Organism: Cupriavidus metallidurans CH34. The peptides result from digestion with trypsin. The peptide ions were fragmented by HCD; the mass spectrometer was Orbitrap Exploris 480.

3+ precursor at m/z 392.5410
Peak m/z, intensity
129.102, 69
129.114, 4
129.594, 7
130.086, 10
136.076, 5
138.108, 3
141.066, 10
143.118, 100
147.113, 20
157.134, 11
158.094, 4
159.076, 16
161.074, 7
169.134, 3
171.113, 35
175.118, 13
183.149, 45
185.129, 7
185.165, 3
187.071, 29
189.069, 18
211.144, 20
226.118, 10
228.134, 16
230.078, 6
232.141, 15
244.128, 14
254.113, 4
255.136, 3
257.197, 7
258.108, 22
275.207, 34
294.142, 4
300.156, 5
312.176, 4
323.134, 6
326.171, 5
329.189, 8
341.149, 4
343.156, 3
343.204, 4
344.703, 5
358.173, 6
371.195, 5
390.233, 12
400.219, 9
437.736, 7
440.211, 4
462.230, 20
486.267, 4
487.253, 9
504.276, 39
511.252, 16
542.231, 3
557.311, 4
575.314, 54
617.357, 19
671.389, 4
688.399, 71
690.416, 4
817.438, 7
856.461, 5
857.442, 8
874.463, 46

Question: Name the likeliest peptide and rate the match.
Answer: {"MGLGEAINDKK": "high"}

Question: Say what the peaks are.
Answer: y(1)-18 = 129.102; y(2)-17^2 = 129.594; y(1)-17 = 130.086; y(2)^2 = 138.108; y(1) = 147.113; a(2) = 161.074; b(2) = 189.069; int GLG = 228.134; y(4)-17^2 = 244.128; y(2)-18 = 257.197; int GEA = 258.108; y(2) = 275.207; int LGE = 300.156; y(6)^2 = 344.703; int NDK = 358.173; int LGEA = 371.195; y(3) = 390.233; y(7)-18^2 = 400.219; y(8)^2 = 437.736; y(4)-18 = 486.267; y(4)-17 = 487.253; y(4) = 504.276; y(5) = 617.357; y(6) = 688.399; y(7) = 817.438; y(8)-18 = 856.461; y(8)-17 = 857.442; y(8) = 874.463